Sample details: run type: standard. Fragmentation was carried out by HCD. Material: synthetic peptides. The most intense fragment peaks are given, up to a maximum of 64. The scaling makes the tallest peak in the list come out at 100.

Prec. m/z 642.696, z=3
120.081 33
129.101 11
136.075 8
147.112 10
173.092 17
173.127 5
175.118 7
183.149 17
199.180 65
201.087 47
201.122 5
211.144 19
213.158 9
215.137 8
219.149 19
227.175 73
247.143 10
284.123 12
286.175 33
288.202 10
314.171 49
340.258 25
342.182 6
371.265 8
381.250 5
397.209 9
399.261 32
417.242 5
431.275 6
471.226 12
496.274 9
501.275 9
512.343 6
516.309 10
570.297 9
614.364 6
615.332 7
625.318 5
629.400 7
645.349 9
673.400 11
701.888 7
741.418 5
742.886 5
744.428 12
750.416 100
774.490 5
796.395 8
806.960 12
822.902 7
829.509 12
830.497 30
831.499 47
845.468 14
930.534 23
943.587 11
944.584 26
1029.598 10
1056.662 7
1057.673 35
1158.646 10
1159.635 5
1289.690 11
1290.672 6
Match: AELIPLMEVTGVLEGRAK
Chance of being right: 99%
Mods: none | Matched intensity: 38%
Fragment assignments:
m/z 147.112: y1
m/z 431.275: y4
m/z 673.400: y6
m/z 930.534: y9
m/z 1029.598: y10
m/z 1158.646: y11
m/z 1289.690: y12
m/z 645.349: y12 2+
m/z 701.888: y13 2+
m/z 750.416: y14 2+
m/z 806.960: y15 2+
m/z 201.087: b2
m/z 314.171: b3
m/z 129.101: y1-H2O
m/z 201.122: y2-NH3
m/z 741.418: y14-H2O 2+
m/z 173.092: a2
m/z 286.175: a3
m/z 342.182: PLM internal
m/z 471.226: PLME internal
m/z 570.297: PLMEV internal